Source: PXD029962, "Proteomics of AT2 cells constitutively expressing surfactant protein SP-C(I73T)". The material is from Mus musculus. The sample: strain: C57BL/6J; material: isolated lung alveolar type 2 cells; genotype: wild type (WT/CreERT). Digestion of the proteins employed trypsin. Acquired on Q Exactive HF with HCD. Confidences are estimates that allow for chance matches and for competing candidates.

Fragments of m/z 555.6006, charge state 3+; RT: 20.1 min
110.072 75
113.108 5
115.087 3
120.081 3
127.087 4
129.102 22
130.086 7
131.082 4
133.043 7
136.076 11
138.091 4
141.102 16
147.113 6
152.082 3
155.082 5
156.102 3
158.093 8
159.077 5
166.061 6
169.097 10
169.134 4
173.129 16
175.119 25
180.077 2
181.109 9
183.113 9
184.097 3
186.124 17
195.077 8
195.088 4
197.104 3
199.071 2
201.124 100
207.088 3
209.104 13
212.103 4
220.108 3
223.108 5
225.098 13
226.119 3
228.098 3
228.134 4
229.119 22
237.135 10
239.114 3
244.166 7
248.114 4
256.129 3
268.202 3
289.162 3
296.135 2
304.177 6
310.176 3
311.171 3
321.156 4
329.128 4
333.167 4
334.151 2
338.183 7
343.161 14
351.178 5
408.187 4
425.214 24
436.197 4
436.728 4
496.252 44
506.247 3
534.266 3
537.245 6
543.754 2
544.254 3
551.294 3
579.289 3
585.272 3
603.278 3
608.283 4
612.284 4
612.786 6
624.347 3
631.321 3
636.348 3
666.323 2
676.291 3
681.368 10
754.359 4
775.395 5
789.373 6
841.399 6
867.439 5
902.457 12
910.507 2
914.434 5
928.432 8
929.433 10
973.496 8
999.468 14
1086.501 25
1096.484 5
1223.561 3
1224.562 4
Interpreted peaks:
175.12 → y1+ +R
338.18 → y2+ +Y
425.21 → y3+ +S
496.25 → y4+ +A
681.37 → y5+ +K[Carbamidomethyl]
841.40 → y6+ +C[Carbamidomethyl]
928.43 → y7+ +S
999.47 → y8+ +A
1086.50 → y9+ +S
543.75 → y9++
1223.56 → y10+ +H
612.28 → y10++
229.12 → b2+ +DL
343.16 → b3+ +N
579.29 → b5+ +VH
666.32 → b6+ +S
585.27 → b10++
158.09 → y1-NH3+
321.16 → y2-NH3+
408.19 → y3-NH3+
603.28 → y10-H2O++
201.12 → a2+
551.29 → a5+
131.08 → int SA-CO
159.08 → int SA
197.10 → int HS-CO
207.09 → int HS-H2O
225.10 → int HS
228.13 → int LN
237.14 → int VH
296.14 → int HSA
351.18 → int NVH
110.07 → immonium H
133.04 → immonium C(cam)
136.08 → immonium Y
544.25 → y9++ M+1
612.79 → y10++ M+1
1224.56 → y10+ M+1
Peptide matches: {"DLNVHSASC[Carbamidomethyl]K[Carbamidomethyl]ASYR": 0.90}
Mods: carbamidomethylation on C9 and carbamidomethylation on K10; Chemical formula: C68H109N23O24S; Theoretical neutral mass: 1663.7737 Da; Error: +3.8 ppm; Matched intensity: 59%; Cleavages seen: 12 of 13; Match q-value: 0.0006; Taxon: Mus musculus; Precursor neutral mass: 1663.780 Da